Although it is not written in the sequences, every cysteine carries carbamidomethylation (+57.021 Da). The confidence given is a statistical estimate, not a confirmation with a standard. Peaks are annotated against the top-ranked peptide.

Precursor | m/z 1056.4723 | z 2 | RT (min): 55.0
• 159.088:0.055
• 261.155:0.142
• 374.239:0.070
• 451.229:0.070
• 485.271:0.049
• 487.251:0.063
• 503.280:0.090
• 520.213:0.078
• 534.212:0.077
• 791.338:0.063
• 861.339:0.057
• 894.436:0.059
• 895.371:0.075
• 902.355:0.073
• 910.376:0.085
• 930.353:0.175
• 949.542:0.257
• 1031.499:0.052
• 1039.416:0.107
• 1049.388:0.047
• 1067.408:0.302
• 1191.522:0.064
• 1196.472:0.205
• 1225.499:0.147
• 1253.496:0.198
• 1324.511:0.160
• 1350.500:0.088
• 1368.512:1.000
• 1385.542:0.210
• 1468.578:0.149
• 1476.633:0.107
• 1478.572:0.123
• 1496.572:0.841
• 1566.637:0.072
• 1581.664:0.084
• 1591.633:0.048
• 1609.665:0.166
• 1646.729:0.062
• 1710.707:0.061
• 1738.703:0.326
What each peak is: b12 1368.512, b13 1496.572, b15 1738.703, b10 1067.408, b11 1253.496, b9 930.353, b14 1609.665, a13 1468.578, a11 1225.499, y2 261.155, b13-H2O 1478.572, a10 1039.416, y4 503.280, b12-H2O 1350.500, a14 1581.664, b10++ 534.212, a9 902.355, y3 374.239, a15 1710.707, b15-NH3++ 861.339, y4-H2O 485.271, b14-H2O 1591.633, b10-H2O 1049.388
First choice: GDGNDGREEHWDQIELNK
Confidence: 90%
Competing matches: none in contention
Calculated mass: 2110.9304 Da
Bonds covered: 8 of 17
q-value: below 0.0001
From protein: Ciliary microtubule inner protein 2A-C-like domain-containing protein (g.27470, A0A1B6GGD5)
Protein positions: 158-175

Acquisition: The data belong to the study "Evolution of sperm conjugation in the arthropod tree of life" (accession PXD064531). The sample: organism: Cuerna striata; material: spermatostyles (pooled from several males); extract: SDS-PAGE gel slice, in-gel tryptic digest; fraction: gel slice 3. The sample was digested using trypsin. Instrument of acquisition: Orbitrap Fusion Lumos.